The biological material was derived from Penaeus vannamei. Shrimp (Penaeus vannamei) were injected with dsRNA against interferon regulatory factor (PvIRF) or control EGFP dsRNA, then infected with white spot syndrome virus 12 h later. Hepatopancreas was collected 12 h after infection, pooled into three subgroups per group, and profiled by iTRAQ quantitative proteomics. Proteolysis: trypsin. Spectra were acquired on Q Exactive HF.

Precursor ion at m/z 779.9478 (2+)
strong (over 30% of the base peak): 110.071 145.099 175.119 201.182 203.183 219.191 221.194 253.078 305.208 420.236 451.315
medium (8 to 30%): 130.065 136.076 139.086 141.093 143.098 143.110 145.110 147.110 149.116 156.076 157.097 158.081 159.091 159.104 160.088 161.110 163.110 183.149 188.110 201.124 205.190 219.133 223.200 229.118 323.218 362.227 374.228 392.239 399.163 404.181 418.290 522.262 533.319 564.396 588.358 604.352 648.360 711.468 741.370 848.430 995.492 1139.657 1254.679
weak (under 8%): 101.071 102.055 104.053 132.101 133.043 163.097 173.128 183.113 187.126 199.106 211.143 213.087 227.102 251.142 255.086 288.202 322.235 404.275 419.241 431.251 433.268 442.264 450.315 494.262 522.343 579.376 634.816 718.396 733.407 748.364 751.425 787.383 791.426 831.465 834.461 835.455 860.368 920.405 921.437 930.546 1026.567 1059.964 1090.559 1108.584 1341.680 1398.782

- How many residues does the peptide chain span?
  A total of 8 residues.

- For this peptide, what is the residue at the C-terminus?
  K, that is, lysine.

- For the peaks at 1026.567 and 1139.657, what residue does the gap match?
  Here the gap is 113.090, a match for leucine or isoleucine (L/I) with its residue mass of 113.084.

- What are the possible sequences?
  #1 (+304.21)-N(+0.98)LAEDFLK(+304.21) | 0.99

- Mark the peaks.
  420.236 = b1, 451.315 = y1, 533.319 = b2, 392.239 = a1, 711.468 = y3, 1139.657 = y7, 848.430 = b5, 995.492 = b6, 564.396 = y2, 604.352 = b3, 1108.584 = b7, 733.407 = b4, 1026.567 = y6, 102.055 = imm(E), 1090.559 = b7-H2O

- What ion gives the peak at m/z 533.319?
  m/z 533.319: b2, the first 2 residues (NL), charge 1+.

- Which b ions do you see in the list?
  b1, b2, b3, b4, b5, b6 and b7.

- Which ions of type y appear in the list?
  y1, y2, y3, y6 and y7.

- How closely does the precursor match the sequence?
  Expected m/z 779.9505; deviation -3.4 ppm.